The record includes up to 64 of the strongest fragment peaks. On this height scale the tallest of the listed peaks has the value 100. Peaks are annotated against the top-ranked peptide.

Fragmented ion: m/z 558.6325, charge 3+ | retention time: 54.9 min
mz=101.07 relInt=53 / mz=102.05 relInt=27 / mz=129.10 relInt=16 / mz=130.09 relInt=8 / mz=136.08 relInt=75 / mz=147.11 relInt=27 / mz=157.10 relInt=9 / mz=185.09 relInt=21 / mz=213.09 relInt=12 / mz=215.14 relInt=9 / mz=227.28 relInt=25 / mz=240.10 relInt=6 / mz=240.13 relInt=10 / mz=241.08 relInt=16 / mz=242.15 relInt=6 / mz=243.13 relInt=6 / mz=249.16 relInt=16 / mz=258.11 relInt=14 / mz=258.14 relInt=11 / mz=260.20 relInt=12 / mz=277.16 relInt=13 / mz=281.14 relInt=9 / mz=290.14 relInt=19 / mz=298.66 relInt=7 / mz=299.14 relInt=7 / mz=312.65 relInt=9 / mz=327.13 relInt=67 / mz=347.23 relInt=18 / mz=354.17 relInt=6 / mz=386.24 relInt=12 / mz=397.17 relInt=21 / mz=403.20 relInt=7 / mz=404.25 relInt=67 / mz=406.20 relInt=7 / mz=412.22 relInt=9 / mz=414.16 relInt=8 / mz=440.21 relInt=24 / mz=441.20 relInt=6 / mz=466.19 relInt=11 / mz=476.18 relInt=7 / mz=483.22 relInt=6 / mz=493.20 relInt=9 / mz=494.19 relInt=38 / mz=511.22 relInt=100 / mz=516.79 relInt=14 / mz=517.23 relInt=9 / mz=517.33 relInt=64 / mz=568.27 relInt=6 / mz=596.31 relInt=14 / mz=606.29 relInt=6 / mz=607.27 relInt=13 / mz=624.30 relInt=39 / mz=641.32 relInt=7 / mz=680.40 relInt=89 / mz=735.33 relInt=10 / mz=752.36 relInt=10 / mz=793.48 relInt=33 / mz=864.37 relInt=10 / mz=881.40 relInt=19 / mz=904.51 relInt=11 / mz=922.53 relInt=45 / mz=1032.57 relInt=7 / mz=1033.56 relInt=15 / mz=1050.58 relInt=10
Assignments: 147.11 y1; 260.20 y2; 347.23 y3; 404.25 y4; 517.33 y5; 680.40 y6; 793.48 y7; 922.53 y8; 1050.58 y9; 185.09 b2; 397.17 b4; 511.22 b5; 624.30 b6; 752.36 b7; 881.40 b8; 129.10 y1-H2O; 130.09 y1-NH3; 386.24 y4-H2O; 904.51 y8-H2O; 1032.57 y9-H2O; 1033.56 y9-NH3; 516.79 y9-H2O^2+; 493.20 b5-H2O; 494.19 b5-NH3; 606.29 b6-H2O; 607.27 b6-NH3; 735.33 b7-NH3; 864.37 b8-NH3; 157.10 a2; 483.22 a5; 596.31 a6; 213.09 PD internal; 215.14 EL-CO internal; 240.10 QE-H2O internal; 240.13 LGS-H2O internal; 242.15 IQ internal; 243.13 EL internal; 249.16 LY-CO internal; 258.11 QE internal; 258.14 LGS internal; 277.16 LY internal; 327.13 PDN internal; 406.20 ELY internal; 414.16 SPDN internal; 440.21 PDNI internal; 568.27 PDNIQ internal; 101.07 imm(Q); 102.05 imm(E); 136.08 imm(Y)
Candidates, best first: {"PSPDNIQELYLGSLK": "firm, 99%"}
Mods: none
Molecular formula: C75H120N18O25
Calculated mass: 1672.8672 Da
Precursor error: +5.1 ppm
Intensity explained: 88%
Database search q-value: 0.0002
Measured neutral mass: 1672.876 Da
Residues whose order the peaks leave open: P1-S2, P3-D4

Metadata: Digest: trypsin. Fragmentation: HCD.